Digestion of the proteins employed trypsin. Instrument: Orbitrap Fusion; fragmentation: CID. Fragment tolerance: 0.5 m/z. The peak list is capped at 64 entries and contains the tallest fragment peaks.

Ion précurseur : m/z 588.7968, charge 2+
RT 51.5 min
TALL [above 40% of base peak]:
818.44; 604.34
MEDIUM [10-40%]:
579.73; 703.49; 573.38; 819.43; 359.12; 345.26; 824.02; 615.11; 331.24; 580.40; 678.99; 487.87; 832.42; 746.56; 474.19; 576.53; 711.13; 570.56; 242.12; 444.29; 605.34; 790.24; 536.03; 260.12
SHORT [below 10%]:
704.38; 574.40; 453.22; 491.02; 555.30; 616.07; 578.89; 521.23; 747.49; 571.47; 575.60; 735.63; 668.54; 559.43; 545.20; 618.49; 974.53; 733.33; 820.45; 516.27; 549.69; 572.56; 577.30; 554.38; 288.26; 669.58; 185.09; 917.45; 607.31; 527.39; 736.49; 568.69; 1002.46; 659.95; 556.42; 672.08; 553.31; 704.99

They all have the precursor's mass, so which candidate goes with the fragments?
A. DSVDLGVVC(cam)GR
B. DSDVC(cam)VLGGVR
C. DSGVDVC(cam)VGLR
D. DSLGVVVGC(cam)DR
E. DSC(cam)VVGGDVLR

C, that is, DSGVDVC(cam)VGLR.

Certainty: 99%
Annotation: 818.44 is y7; 604.34 is y5; 579.73 is prec-H2O++; 703.49 is y6; 573.38 is b6; 819.43 is y7 iso1; 359.12 is b4; 345.26 is y3; 331.24 is a4; 487.87 is y9++; 832.42 is b8; 474.19 is b5; 242.12 is b3-H2O; 444.29 is y4; 605.34 is y5 iso1; 260.12 is b3; 704.38 is y6 iso1; 574.40 is b6 iso1; 555.30 is b6-H2O; 974.53 is y9; 733.33 is b7; 288.26 is y2; 185.09 is b2-H2O; 917.45 is y8; 1002.46 is b10